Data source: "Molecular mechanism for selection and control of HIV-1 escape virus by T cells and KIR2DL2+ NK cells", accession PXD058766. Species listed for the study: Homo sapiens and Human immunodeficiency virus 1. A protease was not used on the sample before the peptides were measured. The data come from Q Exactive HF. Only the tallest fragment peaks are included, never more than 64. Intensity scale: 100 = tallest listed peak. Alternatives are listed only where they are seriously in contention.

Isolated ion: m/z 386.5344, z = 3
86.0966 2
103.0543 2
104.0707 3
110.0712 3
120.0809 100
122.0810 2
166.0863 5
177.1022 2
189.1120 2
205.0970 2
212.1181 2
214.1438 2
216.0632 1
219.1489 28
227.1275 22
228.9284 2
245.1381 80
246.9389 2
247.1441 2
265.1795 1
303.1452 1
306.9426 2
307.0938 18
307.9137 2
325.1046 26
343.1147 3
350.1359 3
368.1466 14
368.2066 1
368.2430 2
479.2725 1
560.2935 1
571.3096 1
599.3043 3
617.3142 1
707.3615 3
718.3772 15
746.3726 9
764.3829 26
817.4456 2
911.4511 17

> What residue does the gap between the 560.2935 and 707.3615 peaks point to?
Spacing 147.0680 -> phenylalanine (F), residue mass 147.0684.

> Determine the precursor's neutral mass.
Using (m/z − 1.00728) × 3, the mass is 1156.581 Da.

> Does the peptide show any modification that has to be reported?
Modifications to report: none.

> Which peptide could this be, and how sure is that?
{"FVFGFRTHF": "99%"}

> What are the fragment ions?
y1 at 166.09; y2 at 303.15; y4 at 560.29; y5 at 707.36; y6 at 764.38; y7 at 911.45; b2 at 247.14; y6-H2O at 746.37; a2 at 219.15; internal-FG-CO at 177.10; internal-FG at 205.10; imm H at 110.07; imm F at 120.08

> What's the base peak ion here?
m/z 120.0809, ion imm F, the immonium ion of phenylalanine.

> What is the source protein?
Small ribosomal subunit protein eS24 (RPS24, P62847, Homo sapiens), residues 56 to 64.